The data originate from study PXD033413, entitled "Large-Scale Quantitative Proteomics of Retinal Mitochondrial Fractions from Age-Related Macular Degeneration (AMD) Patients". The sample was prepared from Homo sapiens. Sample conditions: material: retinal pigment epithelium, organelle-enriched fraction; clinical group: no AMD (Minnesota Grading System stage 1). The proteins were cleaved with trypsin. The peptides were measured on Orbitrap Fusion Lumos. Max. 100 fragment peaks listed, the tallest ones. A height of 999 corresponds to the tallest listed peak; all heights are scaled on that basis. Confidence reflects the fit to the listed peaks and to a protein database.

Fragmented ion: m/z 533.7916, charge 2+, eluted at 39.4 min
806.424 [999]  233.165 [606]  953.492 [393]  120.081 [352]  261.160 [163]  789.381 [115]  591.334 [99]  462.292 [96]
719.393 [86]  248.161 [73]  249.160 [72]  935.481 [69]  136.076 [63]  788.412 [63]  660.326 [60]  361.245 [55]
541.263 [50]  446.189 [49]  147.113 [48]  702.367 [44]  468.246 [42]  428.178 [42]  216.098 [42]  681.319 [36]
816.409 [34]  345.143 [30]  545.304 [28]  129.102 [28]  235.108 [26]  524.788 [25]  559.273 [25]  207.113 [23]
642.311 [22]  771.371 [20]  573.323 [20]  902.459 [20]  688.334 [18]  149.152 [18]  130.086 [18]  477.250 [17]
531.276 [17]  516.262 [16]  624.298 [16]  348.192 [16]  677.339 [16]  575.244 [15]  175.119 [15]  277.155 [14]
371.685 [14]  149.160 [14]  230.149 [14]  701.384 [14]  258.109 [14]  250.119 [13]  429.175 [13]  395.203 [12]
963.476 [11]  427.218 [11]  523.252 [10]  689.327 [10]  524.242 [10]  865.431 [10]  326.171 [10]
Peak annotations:
y_1 +K: 147.113
y_2 +T: 248.161
y_3 +L: 361.245
y_4 +T: 462.292
y_5 +E: 591.334
y_6 +Q: 719.393
y_7 +S: 806.424
y_8 +F: 953.492
y_8^2+: 477.250
b_2 +IF: 261.160
b_3 +S: 348.192
y_1-H2O: 129.102
y_1-NH3: 130.086
y_2-H2O: 230.149
y_5-H2O: 573.323
y_6-H2O: 701.384
y_6-NH3: 702.367
y_7-H2O: 788.412
y_7-NH3^2+: 395.203
y_8-H2O: 935.481
y_8-H2O^2+: 468.246
b_6-H2O: 688.334
b_8-H2O: 902.459
a_2: 233.165
p-H2O^2+: 524.788
int. FS-CO: 207.113
int. SQ: 216.098
int. FS: 235.108
int. QE: 258.109
int. SQE: 345.143
int. SQET: 446.189
immonium F: 120.081
ID: IFSQETLTK (99%)
Chemical formula: C48H79N11O16
Precursor mass error: -1.9 ppm
Bonds covered: 8 of 8
Source protein: Prenylcysteine oxidase 1 (PCYOX1, Q9UHG3)
Protein positions: 407-415
Protein's organism: Homo sapiens
Residues the ladder does not order: none